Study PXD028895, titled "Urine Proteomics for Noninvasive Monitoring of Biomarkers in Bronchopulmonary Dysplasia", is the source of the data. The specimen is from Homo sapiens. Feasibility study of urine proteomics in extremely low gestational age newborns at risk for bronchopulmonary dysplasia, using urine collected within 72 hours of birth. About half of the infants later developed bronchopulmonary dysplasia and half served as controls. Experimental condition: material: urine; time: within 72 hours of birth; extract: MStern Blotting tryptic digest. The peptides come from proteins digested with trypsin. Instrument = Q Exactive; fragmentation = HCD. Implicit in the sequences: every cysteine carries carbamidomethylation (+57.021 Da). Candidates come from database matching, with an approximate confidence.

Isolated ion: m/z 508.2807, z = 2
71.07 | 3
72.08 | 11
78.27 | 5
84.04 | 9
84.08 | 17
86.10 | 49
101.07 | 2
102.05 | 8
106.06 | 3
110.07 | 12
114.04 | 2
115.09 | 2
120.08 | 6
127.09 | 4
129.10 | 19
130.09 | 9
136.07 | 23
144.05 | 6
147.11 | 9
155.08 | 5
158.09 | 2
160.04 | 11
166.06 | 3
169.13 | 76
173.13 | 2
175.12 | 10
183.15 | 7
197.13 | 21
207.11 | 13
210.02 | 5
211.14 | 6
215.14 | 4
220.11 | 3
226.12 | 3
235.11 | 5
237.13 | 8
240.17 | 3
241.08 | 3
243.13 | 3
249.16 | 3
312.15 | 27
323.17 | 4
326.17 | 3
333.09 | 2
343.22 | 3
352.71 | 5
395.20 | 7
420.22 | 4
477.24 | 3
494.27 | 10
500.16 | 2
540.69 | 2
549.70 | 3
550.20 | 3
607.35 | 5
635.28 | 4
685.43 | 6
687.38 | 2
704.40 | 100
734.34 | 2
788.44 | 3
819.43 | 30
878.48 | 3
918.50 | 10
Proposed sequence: PVDPIVGYR
ID confidence: 99%
Formula: C47H74N12O13
Error: -2.9 ppm
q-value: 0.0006
Residues the ladder does not order: G7-Y8
Identified fragments: [(72.08, "immonium V"), (86.10, "immonium L/I"), (136.07, "immonium Y"), (158.09, "y1-NH3"), (169.13, "a2"), (175.12, "y1"), (183.15, "PI-CO internal"), (197.13, "b2"), (211.14, "PI internal"), (312.15, "b3"), (326.17, "DPI internal"), (352.71, "y6++"), (395.20, "y3"), (477.24, "y4-NH3"), (494.27, "y4"), (607.35, "y5"), (687.38, "y6-NH3"), (704.40, "y6"), (819.43, "y7"), (918.50, "y8")]